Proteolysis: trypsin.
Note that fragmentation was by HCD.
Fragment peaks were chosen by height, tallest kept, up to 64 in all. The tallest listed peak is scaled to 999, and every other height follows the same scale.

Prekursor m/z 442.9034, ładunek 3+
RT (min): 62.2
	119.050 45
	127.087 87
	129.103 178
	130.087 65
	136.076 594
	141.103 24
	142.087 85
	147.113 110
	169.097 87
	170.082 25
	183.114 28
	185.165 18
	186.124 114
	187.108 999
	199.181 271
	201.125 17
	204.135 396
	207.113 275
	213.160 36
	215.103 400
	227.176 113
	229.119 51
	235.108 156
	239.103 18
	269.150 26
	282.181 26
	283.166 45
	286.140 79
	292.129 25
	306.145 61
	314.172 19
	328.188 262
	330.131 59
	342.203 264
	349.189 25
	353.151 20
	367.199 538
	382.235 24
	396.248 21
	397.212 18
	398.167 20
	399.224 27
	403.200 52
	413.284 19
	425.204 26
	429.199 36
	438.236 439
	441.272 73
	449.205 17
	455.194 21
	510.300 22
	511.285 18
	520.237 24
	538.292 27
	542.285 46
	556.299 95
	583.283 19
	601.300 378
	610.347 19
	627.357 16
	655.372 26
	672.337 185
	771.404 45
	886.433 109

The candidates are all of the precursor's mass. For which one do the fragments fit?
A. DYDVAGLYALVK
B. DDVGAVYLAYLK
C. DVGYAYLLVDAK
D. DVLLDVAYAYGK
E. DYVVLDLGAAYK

Option D.

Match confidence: 99%
Assigned peaks:
129.10 y1-H2O
130.09 y1-NH3
136.08 immonium Y
147.11 y1
185.17 internal VL-CO
186.12 y2-H2O
187.11 a2
199.18 internal LL-CO
201.13 internal LD-CO
204.14 y2
207.11 internal AY-CO
213.16 internal VL
215.10 b2
227.18 internal LL
229.12 internal LD
235.11 internal AY
286.14 internal DVA
292.13 internal AYG
306.15 internal AYA
328.19 b3
342.20 internal LLD
349.19 y3-H2O
367.20 y3
399.22 internal LDVA
438.24 y4
441.27 b4
449.21 internal DVAY
455.19 internal YAYG
538.29 b5-H2O
556.30 b5
601.30 y5
655.37 b6
672.34 y6
771.40 y7
886.43 y8